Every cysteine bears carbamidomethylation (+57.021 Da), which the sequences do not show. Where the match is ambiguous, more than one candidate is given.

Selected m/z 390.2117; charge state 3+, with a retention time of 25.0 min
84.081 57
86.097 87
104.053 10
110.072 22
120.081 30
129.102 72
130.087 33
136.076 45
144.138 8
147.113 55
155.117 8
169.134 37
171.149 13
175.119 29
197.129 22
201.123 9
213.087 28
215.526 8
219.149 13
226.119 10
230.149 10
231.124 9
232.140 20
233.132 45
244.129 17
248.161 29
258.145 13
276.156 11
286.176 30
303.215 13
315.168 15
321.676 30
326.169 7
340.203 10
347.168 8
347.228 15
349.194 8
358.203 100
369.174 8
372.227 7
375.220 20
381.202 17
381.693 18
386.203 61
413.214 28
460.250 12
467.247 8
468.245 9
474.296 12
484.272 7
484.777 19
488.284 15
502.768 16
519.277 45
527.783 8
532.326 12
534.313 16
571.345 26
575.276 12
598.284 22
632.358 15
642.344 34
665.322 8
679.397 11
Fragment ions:
y1-H2O 129.102
b4 386.203
imm K-NH3 84.081
y1 147.113
y1-NH3 130.087
y5²⁺ 286.176
y5 571.345
b6 598.284
y3 375.220
b2 244.129
b3 315.168
y2-H2O 258.145
y4 474.296
y2 276.156
b2-H2O 226.119
b4-NH3 369.174
Peptide: KDAAPDPVVEK - confident
Theoretical neutral mass: 1167.6136 Da
Cleavages seen: 8 of 10
Source protein: Glucose-6-phosphate 1-dehydrogenase (G6PDH, D7FLD0)
Protein positions: 79-89
Protein's organism: Ectocarpus siliculosus
Observed mass: 1167.613 Da
Order not shown by the fragments: K1-D2, P5-D6

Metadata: Organism(s): Ectocarpus siliculosus. The sample: strain: Ec32; material: histones from isolated nuclei; extract: acid-extracted histones, SDS-PAGE gel band, protease digest. Digestion was done with trypsin. Fragmentation: HCD; instrument: Q Exactive HF-X.